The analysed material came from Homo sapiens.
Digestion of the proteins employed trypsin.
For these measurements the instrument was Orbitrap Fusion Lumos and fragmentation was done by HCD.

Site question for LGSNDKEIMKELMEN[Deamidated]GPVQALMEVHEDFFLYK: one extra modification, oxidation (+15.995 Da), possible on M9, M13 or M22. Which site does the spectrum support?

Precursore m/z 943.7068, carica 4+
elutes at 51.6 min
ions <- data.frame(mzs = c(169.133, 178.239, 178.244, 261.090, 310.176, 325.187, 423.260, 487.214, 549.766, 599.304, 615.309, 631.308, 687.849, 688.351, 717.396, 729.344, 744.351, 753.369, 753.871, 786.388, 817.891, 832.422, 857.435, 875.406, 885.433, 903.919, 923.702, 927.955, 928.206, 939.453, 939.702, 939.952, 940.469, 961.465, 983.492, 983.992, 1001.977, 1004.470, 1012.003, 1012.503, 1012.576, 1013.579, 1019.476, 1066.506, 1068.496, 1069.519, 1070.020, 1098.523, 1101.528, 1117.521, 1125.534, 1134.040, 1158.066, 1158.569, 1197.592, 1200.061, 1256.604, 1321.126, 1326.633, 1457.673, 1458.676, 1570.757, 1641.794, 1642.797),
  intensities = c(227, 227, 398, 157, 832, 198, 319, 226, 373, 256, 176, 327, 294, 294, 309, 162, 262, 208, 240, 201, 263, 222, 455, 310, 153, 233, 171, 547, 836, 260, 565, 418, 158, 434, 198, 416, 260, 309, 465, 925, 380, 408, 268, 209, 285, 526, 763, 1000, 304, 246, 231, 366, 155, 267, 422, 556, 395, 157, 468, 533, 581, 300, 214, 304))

The site is M9, that is, LGSNDKEIM[Oxidation]KELMEN[Deamidated]GPVQALMEVHEDFFLYK. Modification at M9 explains b_11^2 at 631.308, b_12^2 at 687.849 and b_9 at 1004.470; modification at M13 does not. The assignment to M9 agrees with y_17^2 at 1012.003, y_18^2 at 1069.519 and y_11 at 1457.673, while the assignment to M22 does not.

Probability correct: 99%
Ions assigned: {"261.090": "int(ME)", "310.176": "y_2", "325.187": "int(PVQ)", "423.260": "y_3", "487.214": "b_5", "549.766": "y_8^2", "599.304": "y_9^2", "615.309": "b_6", "631.308": "b_11^2", "687.849": "b_12^2", "688.351": "b_12^2+i", "717.396": "y_5", "729.344": "y_11^2", "744.351": "b_7", "753.369": "b_13^2", "753.871": "b_13^2+i", "817.891": "b_14^2", "832.422": "y_6", "857.435": "b_8", "875.406": "b_15^2", "885.433": "y_14^2", "903.919": "b_16^2", "939.453": "p-17^4", "939.702": "p-17^4+i", "939.952": "p-17^4+2i", "940.469": "b_9-64", "961.465": "y_7", "983.492": "y_16^2", "983.992": "y_16^2+i", "1001.977": "b_18^2", "1004.470": "b_9", "1012.003": "y_17^2", "1012.503": "y_17^2+i", "1069.519": "y_18^2", "1070.020": "y_18^2+i", "1098.523": "y_8", "1101.528": "b_20^2", "1125.534": "y_19-17^2", "1134.040": "y_19^2", "1158.066": "b_21^2", "1158.569": "b_21^2+i", "1197.592": "y_9", "1326.633": "y_10", "1457.673": "y_11", "1458.676": "y_11+i", "1570.757": "y_12", "1641.794": "y_13", "1642.797": "y_13+i"}